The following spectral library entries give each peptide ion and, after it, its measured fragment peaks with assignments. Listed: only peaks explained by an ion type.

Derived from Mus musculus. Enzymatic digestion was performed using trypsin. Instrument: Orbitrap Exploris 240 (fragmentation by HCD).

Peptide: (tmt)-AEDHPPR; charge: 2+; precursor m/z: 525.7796
110.071 12 imm. H
112.087 5 imm. R-NH3
158.093 3 y(1)-NH3
175.119 15 y(1)
230.170 11 whole tag
235.119 5 internal-HP
255.146 7 y(2)-NH3
272.172 6 y(2)
273.212 5 a(1)
301.208 5 b(1)
341.672 6 b(4)++
351.215 2 y(3)-H2O
352.198 24 y(3)-NH3
369.224 19 y(3)
402.253 2 a(2)
430.249 9 b(2)
488.273 7 y(4)-H2O
506.283 95 y(4)
516.775 5 prec-H2O++
517.267 5 prec-NH3++
545.277 100 b(3)
654.340 11 a(4)
664.324 3 b(4)-H2O
682.335 29 b(4)
Confidence: near certain, 99%

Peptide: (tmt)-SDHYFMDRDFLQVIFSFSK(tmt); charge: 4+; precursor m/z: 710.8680
110.071 10 imm. H
120.081 70 imm. F
136.076 18 imm. Y
230.170 27 whole tag
285.147 8 b(3)++
366.679 6 b(4)++
376.275 27 y(1)
432.229 22 b(2)
463.307 57 y(2)
466.209 6 b(9)+++
515.231 5 b(10)+++
541.293 3 a(3)
552.926 9 b(11)+++
569.288 18 b(3)
595.612 10 b(12)+++
610.375 29 y(3)
679.397 3 y(4)-H2O
690.296 4 b(9)-NH3++
697.407 46 y(4)
698.809 13 b(9)++
732.348 5 b(4)
772.344 13 b(10)++
772.846 17 b(10)++ isotope
826.464 4 y(5)-H2O
828.887 40 b(11)++
844.475 43 y(5)
879.420 22 b(5)
883.910 4 b(12)-H2O++
892.916 100 b(12)++
942.450 28 b(13)++
957.560 6 y(6)
998.993 5 b(14)++
1125.483 5 b(7)
Confidence: near certain, 99%

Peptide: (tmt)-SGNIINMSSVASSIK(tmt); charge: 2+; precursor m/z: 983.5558
228.134 4 internal-NI
230.170 100 whole tag
317.202 10 b(1)
374.223 5 b(2)
376.275 58 y(1)
460.271 9 a(3)
488.266 42 b(3)
489.358 15 y(2)
573.355 32 a(4)
576.391 24 y(3)
601.350 49 b(4)
663.424 19 y(4)
686.441 10 a(5)
714.435 34 b(5)
734.460 23 y(5)
828.476 31 b(6)
833.531 6 y(6)
920.560 10 y(7)
959.515 14 b(7)
974.551 4 prec-H2O++
975.046 18 prec-NH3++
1007.595 18 y(8)
1046.551 9 b(8)
1115.569 7 b(9)-H2O
1133.581 11 b(9)
1138.635 9 y(9)
1214.639 7 b(10)-H2O
1232.656 5 b(10)
1233.657 6 b(10) isotope
1252.672 26 y(10)
1303.691 8 b(11)
1365.760 10 y(11)
1390.715 5 b(12)
1477.754 5 b(13)
1649.901 4 y(14)
Confidence: near certain, 99%

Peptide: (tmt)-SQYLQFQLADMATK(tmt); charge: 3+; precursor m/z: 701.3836
120.081 84 imm. F
136.076 21 imm. Y
157.134 3 internal-LA-CO
185.128 3 internal-LA
230.170 46 whole tag
242.150 9 internal-LQ
248.139 3 internal-QF-CO
276.134 22 internal-QF
300.155 5 internal-LAD
317.202 3 b(1)
376.276 46 y(1)
389.217 3 internal-LQF
404.193 3 internal-QFQ
445.261 25 b(2)
477.323 51 y(2)
530.350 5 y(3)-H2O
548.360 52 y(3)
580.328 8 a(3)
608.324 75 b(3)
679.400 29 y(4)
693.413 8 a(4)
721.407 65 b(4)
776.417 4 y(5)-H2O
794.427 33 y(5)
821.472 9 a(5)
849.466 100 b(5)
865.463 28 y(6)
968.542 4 a(6)
978.548 9 y(7)
996.534 23 b(6)
1124.593 15 b(7)
Confidence: near certain, 99%

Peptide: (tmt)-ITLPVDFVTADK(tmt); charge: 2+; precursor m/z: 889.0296
120.081 15 imm. F
169.133 6 internal-PV-CO
197.128 6 internal-PV
201.123 2 internal-VT
230.170 100 whole tag
312.155 13 internal-PVD
315.259 27 a(1)
343.254 39 b(1)
376.276 69 y(1)
416.306 5 a(2)
426.291 9 b(2)-H2O
444.302 76 b(2)
459.224 8 internal-PVDF
491.303 14 y(2)
529.391 23 a(3)
539.375 12 b(3)-H2O
557.386 51 b(3)
558.291 5 internal-PVDFV
562.341 14 y(3)
654.439 4 b(4)
663.387 32 y(4)
725.513 4 a(5)
753.507 7 b(5)
762.456 12 y(5)
868.534 28 b(6)
909.524 26 y(6)
1015.604 11 b(7)
1024.550 15 y(7)
1114.672 7 b(8)
1123.624 4 y(8)
1202.656 4 y(9)-H2O
1215.727 3 b(9)
1220.673 60 y(9)
1333.758 8 y(10)
1401.782 8 b(11)
1434.805 14 y(11)
Confidence: near certain, 99%